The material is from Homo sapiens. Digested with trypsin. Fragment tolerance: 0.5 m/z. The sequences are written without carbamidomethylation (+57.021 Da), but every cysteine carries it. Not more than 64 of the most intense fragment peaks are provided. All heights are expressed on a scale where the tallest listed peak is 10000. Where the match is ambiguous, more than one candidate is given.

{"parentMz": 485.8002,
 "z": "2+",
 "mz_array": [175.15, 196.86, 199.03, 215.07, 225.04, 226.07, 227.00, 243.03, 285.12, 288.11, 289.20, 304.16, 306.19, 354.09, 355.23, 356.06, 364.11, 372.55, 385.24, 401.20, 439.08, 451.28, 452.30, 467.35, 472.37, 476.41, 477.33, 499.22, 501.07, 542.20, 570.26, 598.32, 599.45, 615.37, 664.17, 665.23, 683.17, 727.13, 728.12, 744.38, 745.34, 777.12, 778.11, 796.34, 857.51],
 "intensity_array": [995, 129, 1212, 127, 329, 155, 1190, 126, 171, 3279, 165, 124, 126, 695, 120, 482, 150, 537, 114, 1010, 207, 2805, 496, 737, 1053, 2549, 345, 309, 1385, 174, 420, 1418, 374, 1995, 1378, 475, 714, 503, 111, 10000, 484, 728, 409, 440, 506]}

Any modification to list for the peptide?
Yes (methylation on E4).

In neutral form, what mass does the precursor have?
The expression (m/z − 1.00728) × 2 evaluates to 969.586 Da.

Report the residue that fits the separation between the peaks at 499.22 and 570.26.
The difference is 71.04, which corresponds to alanine (A), residue mass 71.04.

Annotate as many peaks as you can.
175.15 → y1
199.03 → a2
227.00 → b2
288.11 → y2
356.06 → b3
372.55 → y6++
401.20 → y3
472.37 → y4
499.22 → b4
570.26 → b5
598.32 → y5-NH3
599.45 → y5-NH3 iso1
615.37 → y5
683.17 → b6
744.38 → y6
745.34 → y6 iso1
796.34 → b7
857.51 → y7

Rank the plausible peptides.
LLEE(me)ALLR [strong]

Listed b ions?
b2, b3, b4, b5, b6 and b7.